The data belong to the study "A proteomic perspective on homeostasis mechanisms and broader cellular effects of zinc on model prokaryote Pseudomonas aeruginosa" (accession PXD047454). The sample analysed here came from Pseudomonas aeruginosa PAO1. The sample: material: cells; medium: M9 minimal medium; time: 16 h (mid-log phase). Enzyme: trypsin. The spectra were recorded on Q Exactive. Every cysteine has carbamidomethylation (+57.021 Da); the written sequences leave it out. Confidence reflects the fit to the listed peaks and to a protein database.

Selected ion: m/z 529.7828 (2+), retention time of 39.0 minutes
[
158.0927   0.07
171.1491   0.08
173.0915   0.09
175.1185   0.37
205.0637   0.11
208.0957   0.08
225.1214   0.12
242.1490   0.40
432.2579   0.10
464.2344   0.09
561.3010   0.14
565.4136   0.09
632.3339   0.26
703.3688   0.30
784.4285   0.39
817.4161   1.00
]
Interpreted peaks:
- 175.1185: y1
- 432.2579: y4
- 561.3010: y5
- 632.3339: y6
- 703.3688: y7
- 817.4161: y8
- 242.1490: b2
- 158.0927: y1-NH3
- 464.2344: y9-H2O++
- 225.1214: b2-NH3
Peptide: LQNAAESGLR (almost certain)
PTMs: none | Elemental formula: C43H75N15O16 | Monoisotopic mass: 1057.5516 Da | Error: -0.5 ppm | Intensity explained: 77% | Bonds covered: 6 of 9 | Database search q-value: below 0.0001 | Measured neutral mass: 1057.551 Da